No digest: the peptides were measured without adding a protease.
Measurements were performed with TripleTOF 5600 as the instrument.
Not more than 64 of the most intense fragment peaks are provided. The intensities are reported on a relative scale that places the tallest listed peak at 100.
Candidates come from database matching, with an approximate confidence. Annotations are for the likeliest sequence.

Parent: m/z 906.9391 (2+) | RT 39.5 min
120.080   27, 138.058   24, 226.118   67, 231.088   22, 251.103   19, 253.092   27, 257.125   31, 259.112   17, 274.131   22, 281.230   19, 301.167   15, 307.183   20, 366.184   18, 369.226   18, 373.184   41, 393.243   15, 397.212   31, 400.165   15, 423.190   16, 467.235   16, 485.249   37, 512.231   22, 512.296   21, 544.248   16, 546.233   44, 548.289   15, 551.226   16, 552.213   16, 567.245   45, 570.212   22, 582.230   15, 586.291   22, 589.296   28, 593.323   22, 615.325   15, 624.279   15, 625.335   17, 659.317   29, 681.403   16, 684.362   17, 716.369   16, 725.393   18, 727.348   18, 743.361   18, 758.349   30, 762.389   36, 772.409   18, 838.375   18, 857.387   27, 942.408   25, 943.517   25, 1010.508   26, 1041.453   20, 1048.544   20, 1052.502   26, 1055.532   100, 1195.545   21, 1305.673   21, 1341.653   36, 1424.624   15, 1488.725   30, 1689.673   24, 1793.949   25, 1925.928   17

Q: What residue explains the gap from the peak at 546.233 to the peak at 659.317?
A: The residue matching the gap of 113.084 is leucine or isoleucine (L/I), residue mass 113.084.

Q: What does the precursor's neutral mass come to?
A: Mass (neutral) 1811.864 Da, computed as (m/z − 1.00728) × 2.

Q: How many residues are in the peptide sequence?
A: It contains 17 residues.

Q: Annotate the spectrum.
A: 120.080 [imm F], 307.183 [b3-H2O], 366.184 [int IHD], 373.184 [int PQF], 397.212 [int PADI], 400.165 [int HDF], 512.231 [b5-NH3], 544.248 [int PQFGGG], 546.233 [y4], 586.291 [b6], 659.317 [y5], 758.349 [b8], 772.409 [y6], 838.375 [b9-NH3], 857.387 [y16++], 1041.453 [b11], 1055.532 [y9], 1341.653 [y13], 1488.725 [y14]

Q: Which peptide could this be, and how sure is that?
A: VPQFGGGDPADIIHDFQ
Est. probability: 99%
Runners-up: nothing close

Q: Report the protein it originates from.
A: Integral membrane protein 2C (ITM2C, Q9NQX7), residues 133 to 149.

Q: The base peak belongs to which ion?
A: The peak at m/z 1055.532 comes from y9, that is, the last 9 residues (PADIIHDFQ), charge 1+.